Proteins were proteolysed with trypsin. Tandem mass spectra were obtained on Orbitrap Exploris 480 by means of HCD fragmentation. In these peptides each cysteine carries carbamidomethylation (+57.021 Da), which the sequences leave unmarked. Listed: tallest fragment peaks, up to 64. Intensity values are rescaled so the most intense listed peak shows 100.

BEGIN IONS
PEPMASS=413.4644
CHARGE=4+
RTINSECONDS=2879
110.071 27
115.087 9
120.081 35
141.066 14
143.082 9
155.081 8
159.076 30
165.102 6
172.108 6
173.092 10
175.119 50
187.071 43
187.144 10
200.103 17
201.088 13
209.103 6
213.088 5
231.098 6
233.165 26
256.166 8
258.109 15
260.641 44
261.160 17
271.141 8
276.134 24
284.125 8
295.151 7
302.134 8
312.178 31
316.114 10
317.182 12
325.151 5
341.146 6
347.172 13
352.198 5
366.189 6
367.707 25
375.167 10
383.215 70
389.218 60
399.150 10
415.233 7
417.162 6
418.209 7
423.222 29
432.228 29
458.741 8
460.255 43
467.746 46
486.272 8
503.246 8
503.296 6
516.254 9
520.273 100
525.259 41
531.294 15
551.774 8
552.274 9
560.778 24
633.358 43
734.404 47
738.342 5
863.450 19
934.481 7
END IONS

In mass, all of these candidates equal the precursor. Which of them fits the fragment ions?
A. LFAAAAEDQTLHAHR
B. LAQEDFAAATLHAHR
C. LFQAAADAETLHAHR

C, LFQAAADAETLHAHR.

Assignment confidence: 0.99
Marked peaks: 110.071 is Imm-H; 115.087 is internal-AA-CO; 120.081 is Imm-F; 143.082 is internal-AA; 159.076 is internal-AD-CO; 172.108 is internal-QA-CO; 173.092 is internal-AE-CO; 175.119 is y1; 187.071 is internal-AD; 200.103 is internal-QA; 201.088 is internal-AE; 209.103 is internal-HA; 213.088 is internal-ET-H2O; 231.098 is internal-ET; 233.165 is a2; 258.109 is internal-AAD; 260.641 is y4++; 261.160 is b2; 271.141 is internal-QAA; 276.134 is internal-FQ; 284.125 is internal-AET-H2O; 295.151 is y2-NH3; 302.134 is internal-AET; 312.178 is y2; 316.114 is internal-DAE; 317.182 is y5++; 347.172 is internal-FQA; 352.198 is internal-TLH; 366.189 is y3-NH3; 367.707 is y6++; 383.215 is y3; 389.218 is b3; 417.162 is internal-DAET; 418.209 is internal-FQAA; 423.222 is y7-H2O++; 432.228 is y7++; 458.741 is y8-H2O++; 460.255 is b4; 467.746 is y8++; 503.246 is y4-NH3; 503.296 is a5; 516.254 is y9-H2O++; 520.273 is y4; 525.259 is y9++; 531.294 is b5; 551.774 is y10-H2O++; 552.274 is y10-H2O++ M+1; 560.778 is y10++; 633.358 is y5; 734.404 is y6; 863.450 is y7; 934.481 is y8